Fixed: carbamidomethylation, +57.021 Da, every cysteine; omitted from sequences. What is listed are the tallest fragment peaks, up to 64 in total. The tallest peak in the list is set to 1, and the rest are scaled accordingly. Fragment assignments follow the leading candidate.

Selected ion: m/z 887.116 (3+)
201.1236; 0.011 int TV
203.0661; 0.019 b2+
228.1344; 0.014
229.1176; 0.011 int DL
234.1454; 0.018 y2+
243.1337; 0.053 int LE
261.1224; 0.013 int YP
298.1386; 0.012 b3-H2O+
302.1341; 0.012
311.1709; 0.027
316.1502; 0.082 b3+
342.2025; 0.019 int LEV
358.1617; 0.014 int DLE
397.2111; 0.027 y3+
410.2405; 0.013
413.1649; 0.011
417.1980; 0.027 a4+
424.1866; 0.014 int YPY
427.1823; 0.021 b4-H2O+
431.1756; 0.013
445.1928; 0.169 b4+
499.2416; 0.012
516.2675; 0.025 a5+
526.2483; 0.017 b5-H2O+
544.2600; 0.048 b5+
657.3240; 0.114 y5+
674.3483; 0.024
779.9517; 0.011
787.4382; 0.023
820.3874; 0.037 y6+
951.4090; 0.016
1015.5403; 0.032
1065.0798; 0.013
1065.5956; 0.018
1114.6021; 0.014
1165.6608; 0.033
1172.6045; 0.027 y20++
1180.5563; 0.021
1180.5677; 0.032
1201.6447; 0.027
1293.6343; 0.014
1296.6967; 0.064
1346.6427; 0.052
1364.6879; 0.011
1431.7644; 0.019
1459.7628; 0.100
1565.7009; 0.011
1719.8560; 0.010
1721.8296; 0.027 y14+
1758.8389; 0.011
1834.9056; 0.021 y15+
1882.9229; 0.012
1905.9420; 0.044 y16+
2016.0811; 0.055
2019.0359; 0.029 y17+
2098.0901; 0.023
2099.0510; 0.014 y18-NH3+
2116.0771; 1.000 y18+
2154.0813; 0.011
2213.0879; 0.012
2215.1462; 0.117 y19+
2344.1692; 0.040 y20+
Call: SDLEVPIAIRPTSETVMYPYYSK (0.99)
Modified residues: none; Formula: C121H187N27O38S; Backbone bonds with an ion: 12 of 22; Measured neutral mass: 2658.326 Da; Stretches of unproven order: S1-D2, R10-M17, P19-Y20, S22-K23

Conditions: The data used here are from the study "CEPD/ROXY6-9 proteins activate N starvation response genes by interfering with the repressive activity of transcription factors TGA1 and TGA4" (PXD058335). The origin of the sample is Arabidopsis thaliana. Recorded for this sample: strain: Col-0; material: root; treatment: biotin 150 µM, 1 h; extract: streptavidin pull-down of biotinylated proteins. Digestion was done with trypsin. The spectra were recorded on Q Exactive HF. The software merged each recognised isotope cluster into one peak at charge 1.